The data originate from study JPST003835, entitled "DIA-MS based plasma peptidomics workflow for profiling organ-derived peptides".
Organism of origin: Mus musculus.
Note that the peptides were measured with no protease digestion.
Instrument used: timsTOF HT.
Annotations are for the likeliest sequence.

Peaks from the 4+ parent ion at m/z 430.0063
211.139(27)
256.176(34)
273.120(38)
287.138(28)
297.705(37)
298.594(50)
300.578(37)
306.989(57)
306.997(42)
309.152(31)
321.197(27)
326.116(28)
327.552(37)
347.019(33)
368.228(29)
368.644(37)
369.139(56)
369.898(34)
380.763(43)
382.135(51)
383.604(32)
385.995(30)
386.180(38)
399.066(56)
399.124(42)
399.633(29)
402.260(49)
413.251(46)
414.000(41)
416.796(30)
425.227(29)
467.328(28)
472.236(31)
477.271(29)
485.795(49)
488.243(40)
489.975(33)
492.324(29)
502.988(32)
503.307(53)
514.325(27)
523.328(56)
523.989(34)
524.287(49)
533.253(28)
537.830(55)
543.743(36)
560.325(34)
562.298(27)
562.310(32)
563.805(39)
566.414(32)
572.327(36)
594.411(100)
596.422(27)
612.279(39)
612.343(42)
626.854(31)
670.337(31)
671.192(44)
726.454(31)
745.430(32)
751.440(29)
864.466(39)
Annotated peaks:
m/z 864.466: y7
m/z 562.298: y9^2+ +KM
m/z 256.176: b2 +RV
m/z 594.411: b5 +PLK
m/z 297.705: b5^2+
m/z 523.328: b13^3+
m/z 566.414: a5
Top hit: RVPLKKMKSIRETM
Probability: 90%
Mods: none; Chemical formula: C74H137N23O19S2; Theoretical neutral mass: 1715.9903 Da; Taxon: Mus musculus; Precursor neutral mass: 1715.996 Da; Order not shown by the fragments: R1-V2, P3-K5, K6-M7, K8-T13